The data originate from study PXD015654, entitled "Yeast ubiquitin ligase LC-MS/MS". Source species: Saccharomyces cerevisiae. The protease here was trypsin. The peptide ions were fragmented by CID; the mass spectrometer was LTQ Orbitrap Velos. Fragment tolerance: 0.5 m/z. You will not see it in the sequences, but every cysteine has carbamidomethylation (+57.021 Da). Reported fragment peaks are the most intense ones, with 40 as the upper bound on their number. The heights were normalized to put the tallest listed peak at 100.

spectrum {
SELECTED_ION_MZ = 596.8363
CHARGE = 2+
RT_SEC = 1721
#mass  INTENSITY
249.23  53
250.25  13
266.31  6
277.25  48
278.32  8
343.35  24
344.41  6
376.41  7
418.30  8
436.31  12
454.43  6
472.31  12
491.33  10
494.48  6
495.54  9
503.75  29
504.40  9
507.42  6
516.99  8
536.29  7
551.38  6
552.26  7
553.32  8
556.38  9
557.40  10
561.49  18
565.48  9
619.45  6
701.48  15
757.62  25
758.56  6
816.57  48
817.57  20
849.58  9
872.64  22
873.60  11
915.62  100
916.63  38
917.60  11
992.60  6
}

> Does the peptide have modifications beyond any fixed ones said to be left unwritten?
Yes, the peptide carries a heavy SILAC label on K3 and a heavy SILAC label on K10.

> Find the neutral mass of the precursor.
Result 1191.658 Da; calc: (m/z − 1.00728) × 2.

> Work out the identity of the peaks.
266.31  y2
507.42  y4
757.62  y6
872.64  y7
561.49  y9^2
436.31  b4
249.23  y2-NH3
418.30  b4-H2O
758.56  y6 iso1
873.60  y7 iso1

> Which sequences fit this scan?
* ADK(+6.02)DYSQILK(+6.02) [99%]

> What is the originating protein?
26S proteasome regulatory subunit RPN5 (RPN5, Q12250), residues 9 to 18.

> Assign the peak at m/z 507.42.
That's y4 at m/z 507.42, in other words the last 4 residues (QILK), charge 1+.

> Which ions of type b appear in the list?
b4.

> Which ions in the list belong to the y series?
y2, y4, y6, y7 and y9.